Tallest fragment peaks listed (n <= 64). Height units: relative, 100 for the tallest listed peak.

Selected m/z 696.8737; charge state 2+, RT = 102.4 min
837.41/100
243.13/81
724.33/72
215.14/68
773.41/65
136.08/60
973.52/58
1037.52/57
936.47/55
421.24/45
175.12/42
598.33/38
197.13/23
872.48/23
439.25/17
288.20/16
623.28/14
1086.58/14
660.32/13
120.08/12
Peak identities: 175.12 y1, 623.28 y5, 724.33 y6, 837.41 y7, 936.47 y8, 1037.52 y9, 243.13 b2, 773.41 y7-CH4SO, 872.48 y8-CH4SO, 973.52 y9-CH4SO, 439.25 b4-H2O, 215.14 a2
Putative IDs:
  ELITVLTDM(ox)VSR (prob. 99%)
Modifications: oxidation on M9; Elemental formula: C59H105N15O21S; Explained intensity: 75%; Bonds covered: 7 of 11; Protein: Tryptophan--tRNA ligase, cytoplasmic (CHLRE_12g522350v5, A8J5U1); Residues: 367-378; Taxon: Chlamydomonas reinhardtii; Precursor neutral mass: 1391.733 Da

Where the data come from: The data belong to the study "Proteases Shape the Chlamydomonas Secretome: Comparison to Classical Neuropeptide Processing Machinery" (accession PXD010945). The sample derives from Chlamydomonas reinhardtii. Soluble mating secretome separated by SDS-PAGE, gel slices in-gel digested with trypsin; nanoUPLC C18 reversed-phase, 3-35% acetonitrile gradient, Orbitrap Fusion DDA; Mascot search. Recorded for this sample: material: soluble secretome of mating gametes; extract: SDS-PAGE gel slice, tryptic digest. The proteins underwent trypsin digestion. For these measurements the instrument was Orbitrap Fusion.